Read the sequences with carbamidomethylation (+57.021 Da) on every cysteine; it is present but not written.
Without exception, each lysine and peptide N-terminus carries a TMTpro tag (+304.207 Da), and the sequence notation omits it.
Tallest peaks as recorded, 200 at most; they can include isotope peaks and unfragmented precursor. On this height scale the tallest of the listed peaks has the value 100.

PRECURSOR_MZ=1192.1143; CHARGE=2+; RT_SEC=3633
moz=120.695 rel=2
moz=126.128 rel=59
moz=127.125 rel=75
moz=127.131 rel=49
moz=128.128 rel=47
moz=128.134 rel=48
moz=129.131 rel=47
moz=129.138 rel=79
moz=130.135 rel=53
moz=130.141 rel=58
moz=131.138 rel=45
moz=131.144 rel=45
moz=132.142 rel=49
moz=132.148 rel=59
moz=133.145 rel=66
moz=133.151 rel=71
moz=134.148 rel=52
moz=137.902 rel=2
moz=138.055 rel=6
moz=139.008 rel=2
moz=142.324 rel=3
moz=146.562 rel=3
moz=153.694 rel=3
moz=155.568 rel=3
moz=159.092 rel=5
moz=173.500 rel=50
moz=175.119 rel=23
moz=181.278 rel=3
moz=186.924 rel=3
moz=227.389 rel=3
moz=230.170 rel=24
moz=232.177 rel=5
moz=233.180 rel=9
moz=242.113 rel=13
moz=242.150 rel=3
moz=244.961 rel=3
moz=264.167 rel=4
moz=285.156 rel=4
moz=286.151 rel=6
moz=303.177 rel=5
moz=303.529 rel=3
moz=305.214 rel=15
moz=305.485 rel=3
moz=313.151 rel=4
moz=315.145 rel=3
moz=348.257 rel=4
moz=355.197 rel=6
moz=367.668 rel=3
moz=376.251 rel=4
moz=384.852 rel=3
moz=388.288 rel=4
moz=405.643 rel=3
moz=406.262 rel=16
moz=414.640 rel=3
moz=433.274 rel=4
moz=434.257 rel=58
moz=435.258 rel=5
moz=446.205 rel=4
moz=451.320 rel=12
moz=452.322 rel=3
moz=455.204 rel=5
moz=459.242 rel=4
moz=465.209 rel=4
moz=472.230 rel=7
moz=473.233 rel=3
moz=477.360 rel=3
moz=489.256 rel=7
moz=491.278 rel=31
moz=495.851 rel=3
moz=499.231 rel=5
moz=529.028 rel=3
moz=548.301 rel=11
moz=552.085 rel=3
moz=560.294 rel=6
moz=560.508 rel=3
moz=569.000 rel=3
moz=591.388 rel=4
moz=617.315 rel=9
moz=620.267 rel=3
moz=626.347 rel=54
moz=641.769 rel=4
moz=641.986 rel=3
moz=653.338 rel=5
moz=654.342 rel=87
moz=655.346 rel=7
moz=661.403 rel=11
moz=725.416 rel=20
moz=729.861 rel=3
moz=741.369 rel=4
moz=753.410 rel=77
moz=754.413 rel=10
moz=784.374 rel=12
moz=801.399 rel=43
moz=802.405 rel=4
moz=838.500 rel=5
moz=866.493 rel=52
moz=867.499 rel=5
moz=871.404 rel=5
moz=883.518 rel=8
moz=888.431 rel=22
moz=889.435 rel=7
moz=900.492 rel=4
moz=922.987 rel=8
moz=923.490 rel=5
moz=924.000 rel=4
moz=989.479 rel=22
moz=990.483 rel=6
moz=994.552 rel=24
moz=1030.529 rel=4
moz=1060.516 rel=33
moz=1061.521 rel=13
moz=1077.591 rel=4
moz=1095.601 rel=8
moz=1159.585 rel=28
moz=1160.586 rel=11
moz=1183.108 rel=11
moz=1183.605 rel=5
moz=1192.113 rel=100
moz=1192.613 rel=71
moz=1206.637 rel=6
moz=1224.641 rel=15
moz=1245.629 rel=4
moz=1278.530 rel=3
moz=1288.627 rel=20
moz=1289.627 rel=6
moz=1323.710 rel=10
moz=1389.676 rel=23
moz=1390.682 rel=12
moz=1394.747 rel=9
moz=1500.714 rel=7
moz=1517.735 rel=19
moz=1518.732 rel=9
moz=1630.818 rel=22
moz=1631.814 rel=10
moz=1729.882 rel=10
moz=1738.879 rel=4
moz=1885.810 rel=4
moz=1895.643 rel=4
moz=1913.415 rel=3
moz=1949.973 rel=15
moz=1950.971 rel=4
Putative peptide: EGYVLQTEVATSPSGAWQR
Estimated confidence: high
Mods: only the fixed ones
Elemental formula: C99[13C]7H164N26[15N]2O34
Monoisotopic mass: 2382.2140 Da
Mass error: +0.0 ppm
Backbone bonds with an ion: 17 of 18
Protein match: Myosin phosphatase Rho interacting protein (Mprip, A0A0G2JUR5)
Position in protein: 838-856
Species: Rattus norvegicus
Residues whose order the peaks leave open: P13-S14
Labelled peaks: y1 at 175.119 | y2 at 303.177 | y3 at 489.256 | y4 at 560.294 | y5 at 617.315 | y7 at 801.399 | y8 at 888.431 | y9 at 989.479 | y10 at 1060.516 | y11 at 1159.585 | y12 at 1288.627 | y13 at 1389.676 | y14 at 1517.735 | y15 at 1630.818 | y16 at 1729.882 | y18 at 1949.973 | b1 at 434.257 | b2 at 491.278 | b3 at 654.342 | b4 at 753.410 | b5 at 866.493 | b6 at 994.552 | b7 at 1095.601 | b8 at 1224.641 | b9 at 1323.710 | b10 at 1394.747 | y2-NH3 at 286.151 | y3-NH3 at 472.230 | y7-NH3 at 784.374 | y8-NH3 at 871.404 | y14-NH3 at 1500.714 | b7-H2O at 1077.591 | b8-H2O at 1206.637 | a1 at 406.262 | a3 at 626.347 | a4 at 725.416 | a5 at 838.500 | p-H2O++ at 1183.108 | p++ at 1192.113 | PSG internal at 242.113 | LQ internal at 242.150 | PSGA internal at 313.151 | WQ internal at 315.145 | PSGAW internal at 499.231 | imm(W) at 159.092 | cleaved tag at 305.214 | tag reporter at 126.128 | tag reporter at 127.125 | tag reporter at 127.131 | tag reporter at 128.128 | tag reporter at 128.134 | tag reporter at 129.131 | tag reporter at 129.138 | tag reporter at 130.135 | tag reporter at 130.141 | tag reporter at 131.138 | tag reporter at 131.144 | tag reporter at 132.142 | tag reporter at 132.148 | tag reporter at 133.145 | tag reporter at 133.151 | tag reporter at 134.148 | b1 13C at 435.258 | y3-NH3 13C at 473.233 | b3 13C at 655.346 | b4 13C at 754.413 | y7 13C at 802.405 | b5 13C at 867.499 | y8 13C at 889.435 | y9 13C at 990.483 | y10 13C at 1061.521 | y11 13C at 1160.586 | p-H2O++ 13C at 1183.605 | p++ 13C at 1192.613 | y12 13C at 1289.627 | y13 13C at 1390.682 | y14 13C at 1518.732 | y15 13C at 1631.814 | y18 13C at 1950.971

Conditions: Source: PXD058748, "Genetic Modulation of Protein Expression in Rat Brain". Sample source (organism): Rattus norvegicus. Experimental condition: material: whole brain. Digestion enzyme: trypsin. Spectra were recorded on Orbitrap Fusion using HCD fragmentation.